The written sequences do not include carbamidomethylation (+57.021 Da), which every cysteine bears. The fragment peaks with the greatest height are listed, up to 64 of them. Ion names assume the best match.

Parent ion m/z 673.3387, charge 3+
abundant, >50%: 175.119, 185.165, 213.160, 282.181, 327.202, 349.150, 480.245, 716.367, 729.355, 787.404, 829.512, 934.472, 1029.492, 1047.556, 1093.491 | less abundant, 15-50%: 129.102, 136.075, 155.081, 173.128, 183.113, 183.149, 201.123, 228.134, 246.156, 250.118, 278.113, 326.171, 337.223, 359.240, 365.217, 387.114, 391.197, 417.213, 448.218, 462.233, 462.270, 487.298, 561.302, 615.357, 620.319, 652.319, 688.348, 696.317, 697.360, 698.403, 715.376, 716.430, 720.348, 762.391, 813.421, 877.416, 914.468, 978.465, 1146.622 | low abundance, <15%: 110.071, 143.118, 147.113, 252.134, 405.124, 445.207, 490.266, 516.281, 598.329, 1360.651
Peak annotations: 136.08: immonium Y, 155.08: internal PG, 175.12: y1, 185.17: a2, 213.16: b2, 228.13: internal LN, 246.16: y2, 250.12: internal NY-CO, 252.13: internal PGP, 278.11: internal NY, 326.17: internal PLD, 327.20: b3, 349.15: internal NYA, 359.24: y3, 365.22: internal PGPL, 391.20: internal LNY, 462.23: internal LNYA, 462.27: a4, 480.25: internal PGPLD, 487.30: y4, 490.27: b4, 561.30: b5, 598.33: y5-NH3, 615.36: y5, 620.32: y11-CH4SO++, 652.32: y11++, 697.36: b7-H2O, 715.38: b7, 720.35: y13-H2O++, 729.36: y13++, 762.39: y6, 813.42: y7-CH4SO, 877.42: y7, 914.47: y8-CH4SO, 978.47: y8, 1029.49: y9-CH4SO, 1093.49: y9, 1360.65: y12
Rank 1: VLNYAPGPLDTDM(ox)QQLAR
Confidence: near certain
Mods: oxidation on M13 | Formula: C87H140N24O29S | Precursor error: +0.2 ppm | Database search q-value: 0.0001 | Neutral mass: 2016.994 Da
Another precursor seems to contribute: VTVLFAGQNIER [z=2] - 201.12: b2, 716.37: y6, 787.40: y7, 934.47: y8, 1047.56: y9, 1146.62: y10

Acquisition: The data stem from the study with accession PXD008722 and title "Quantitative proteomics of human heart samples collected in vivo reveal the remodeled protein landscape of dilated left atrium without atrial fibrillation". Derived from Homo sapiens. Digestion was done with trypsin. For these measurements the instrument was Q Exactive and fragmentation was done by HCD.